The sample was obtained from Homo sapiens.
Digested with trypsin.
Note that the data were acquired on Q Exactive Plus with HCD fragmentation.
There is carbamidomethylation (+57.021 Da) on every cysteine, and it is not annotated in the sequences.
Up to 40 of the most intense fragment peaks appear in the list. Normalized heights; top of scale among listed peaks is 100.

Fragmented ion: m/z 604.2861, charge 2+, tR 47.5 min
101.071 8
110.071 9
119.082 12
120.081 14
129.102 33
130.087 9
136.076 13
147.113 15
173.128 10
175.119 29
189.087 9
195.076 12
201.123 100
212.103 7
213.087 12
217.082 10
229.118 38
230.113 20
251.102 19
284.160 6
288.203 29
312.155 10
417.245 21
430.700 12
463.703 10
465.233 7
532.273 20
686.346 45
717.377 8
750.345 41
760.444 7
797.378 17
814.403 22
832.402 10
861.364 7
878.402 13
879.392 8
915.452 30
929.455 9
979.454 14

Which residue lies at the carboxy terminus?
Arginine (R)

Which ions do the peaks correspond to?
  201.12 a2
  686.35 y6-CH4SO
  750.35 y6
  229.12 b2
  915.45 y8-CH4SO
  175.12 y1
  288.20 y2
  814.40 y7-CH4SO
  417.25 y3
  230.11 int(TQ)
  532.27 y4
  979.45 y8
  878.40 y7
  430.70 y7-H2O++
  312.16 b3-H2O
  101.07 imm. Q
  212.10 int(TQ-H2O)

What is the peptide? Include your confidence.
DLTQM[Oxidation]ADELR (prob. 0.99)

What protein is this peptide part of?
N-alpha-acetyltransferase 10 (NAA10, P41227), residues 150 to 159.

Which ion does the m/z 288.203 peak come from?
m/z 288.203 is y2: the last 2 residues (LR), charge 1+.